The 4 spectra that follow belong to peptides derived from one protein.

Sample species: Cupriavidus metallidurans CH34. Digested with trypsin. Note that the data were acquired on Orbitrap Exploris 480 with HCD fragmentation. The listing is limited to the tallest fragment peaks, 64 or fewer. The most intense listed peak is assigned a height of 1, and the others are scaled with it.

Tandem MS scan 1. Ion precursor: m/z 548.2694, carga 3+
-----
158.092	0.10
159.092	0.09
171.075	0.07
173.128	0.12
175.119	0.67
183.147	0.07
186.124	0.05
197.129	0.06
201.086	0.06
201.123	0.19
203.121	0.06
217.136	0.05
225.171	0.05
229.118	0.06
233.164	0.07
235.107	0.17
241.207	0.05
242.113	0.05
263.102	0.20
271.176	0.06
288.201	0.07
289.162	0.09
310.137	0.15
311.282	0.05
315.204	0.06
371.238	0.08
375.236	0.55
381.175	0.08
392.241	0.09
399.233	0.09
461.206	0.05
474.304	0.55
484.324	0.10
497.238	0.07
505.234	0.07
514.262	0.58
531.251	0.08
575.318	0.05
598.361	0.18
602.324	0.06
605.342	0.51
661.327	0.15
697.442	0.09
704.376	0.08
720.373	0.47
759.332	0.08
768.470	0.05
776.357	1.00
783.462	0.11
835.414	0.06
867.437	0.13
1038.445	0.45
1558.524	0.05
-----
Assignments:
175.119 y1 +R
288.201 y2 +I
375.236 y3 +S
474.304 y4 +V
605.342 y5 +M
720.373 y6 +D
867.437 y7 +F
399.233 b3 +RLE
514.262 b4 +D
661.327 b5 +F
776.357 b6 +D
1038.445 b8 +FD
158.092 y1-NH3
271.176 y2-NH3
497.238 b4-NH3
759.332 b6-NH3
371.238 a3
173.128 int(SI-CO)
201.123 int(SI)
235.107 int(DF-CO)
263.102 int(DF)
Match: RLEDFDFDMVSIR
Confidence in the match: very strong

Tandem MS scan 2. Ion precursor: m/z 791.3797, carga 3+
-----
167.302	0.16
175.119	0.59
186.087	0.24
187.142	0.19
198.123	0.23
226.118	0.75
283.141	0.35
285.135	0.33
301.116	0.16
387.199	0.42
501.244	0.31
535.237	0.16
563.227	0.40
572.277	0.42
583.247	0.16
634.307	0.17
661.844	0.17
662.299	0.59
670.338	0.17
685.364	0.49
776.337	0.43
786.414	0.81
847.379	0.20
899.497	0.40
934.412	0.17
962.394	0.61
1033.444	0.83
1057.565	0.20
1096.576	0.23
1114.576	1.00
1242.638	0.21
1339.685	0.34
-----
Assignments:
175.119 y1 +R
387.199 y3 +PD
501.244 y4 +N
572.277 y5 +A
685.364 y6 +L
786.414 y7 +T
899.497 y8 +L
1057.565 y10 +GT
1114.576 y11 +G
1242.638 y12 +Q
1339.685 y13 +P
285.135 b2 +HF
563.227 b4 +DY
662.299 b5 +V
776.337 b6 +N
847.379 b7 +A
962.394 b8 +D
1033.444 b9 +A
1096.576 y11-H2O
661.844 y13-NH3^2+
934.412 a8
186.087 int(NA)
198.123 int(PQ-CO)
226.118 int(PQ)
283.141 int(PQG)
301.116 int(NAD)
Match: HFDYVNADAPQGGTLTLANPDR
Confidence in the match: very strong

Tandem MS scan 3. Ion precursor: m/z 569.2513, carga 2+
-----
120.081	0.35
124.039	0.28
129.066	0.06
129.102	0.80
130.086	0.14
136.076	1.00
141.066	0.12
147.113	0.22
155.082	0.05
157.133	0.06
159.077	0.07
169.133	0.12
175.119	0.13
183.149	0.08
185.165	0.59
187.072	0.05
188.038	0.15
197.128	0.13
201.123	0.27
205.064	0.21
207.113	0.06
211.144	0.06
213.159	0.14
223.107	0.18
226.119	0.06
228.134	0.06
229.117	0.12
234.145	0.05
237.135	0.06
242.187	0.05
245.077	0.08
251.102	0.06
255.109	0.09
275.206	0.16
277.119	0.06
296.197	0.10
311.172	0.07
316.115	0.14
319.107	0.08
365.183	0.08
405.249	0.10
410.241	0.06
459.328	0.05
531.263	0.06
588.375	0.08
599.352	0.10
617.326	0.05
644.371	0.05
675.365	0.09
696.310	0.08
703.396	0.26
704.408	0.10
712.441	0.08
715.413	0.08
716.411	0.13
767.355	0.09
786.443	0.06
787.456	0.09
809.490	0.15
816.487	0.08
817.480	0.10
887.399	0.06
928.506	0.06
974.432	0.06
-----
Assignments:
147.113 y1 +K
234.145 y2 +S
365.183 y3 +M
887.399 y7
974.432 y8 +S
251.102 b2 +YS
129.102 y1-H2O
130.086 y1-NH3
223.107 a2
136.076 immonium Y
Match: YSYDMLMSK
Confidence in the match: very strong
Likely interfering peptide: LVGM[+15.9949]NPVVVHGGGPQIDEALKK, charge 4, m/z 569.31; its peaks: b2 213.159, y2 275.206, y4 459.328, b5 531.263, y5 588.375, y6 703.396, y7 816.487

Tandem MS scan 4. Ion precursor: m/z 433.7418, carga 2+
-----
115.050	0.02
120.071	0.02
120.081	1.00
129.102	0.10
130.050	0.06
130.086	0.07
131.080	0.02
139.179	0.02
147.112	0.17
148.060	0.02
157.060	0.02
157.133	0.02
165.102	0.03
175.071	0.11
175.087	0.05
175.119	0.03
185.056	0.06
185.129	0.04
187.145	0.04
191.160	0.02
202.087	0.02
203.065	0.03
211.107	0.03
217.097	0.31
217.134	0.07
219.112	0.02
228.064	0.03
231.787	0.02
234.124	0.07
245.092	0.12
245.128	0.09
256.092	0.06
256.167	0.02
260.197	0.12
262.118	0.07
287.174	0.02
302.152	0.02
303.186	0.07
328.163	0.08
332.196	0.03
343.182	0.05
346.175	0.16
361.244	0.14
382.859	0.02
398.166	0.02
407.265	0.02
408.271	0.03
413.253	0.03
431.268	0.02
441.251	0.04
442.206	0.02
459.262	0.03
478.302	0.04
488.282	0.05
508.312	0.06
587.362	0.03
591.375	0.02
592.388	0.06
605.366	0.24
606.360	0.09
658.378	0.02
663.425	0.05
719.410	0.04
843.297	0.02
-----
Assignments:
147.112 y1 +K
260.197 y2 +L
361.244 y3 +T
508.312 y4 +F
605.366 y5 +P
303.186 y5^2+
719.410 y6 +N
262.118 b2 +FN
129.102 y1-H2O
130.086 y1-NH3
245.092 b2-NH3
234.124 a2
217.134 int(PF-CO)
245.128 int(PF)
328.163 int(PFT-H2O)
346.175 int(PFT)
459.262 int(PFTL)
120.081 immonium F
Match: FNPFTLK
Confidence in the match: very strong

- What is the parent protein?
  ABC superfamily transporter subunit (Periplasmic-binding component) (yejA, Q1LLF1).

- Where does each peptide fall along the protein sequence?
  HFDYVNADAPQGGTLTLANPDR (93-114), FNPFTLK (121-127), YSYDMLMSK (193-201), RLEDFDFDMVSIR (533-545).

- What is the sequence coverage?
  Of 661 residues, they cover 51 (8%).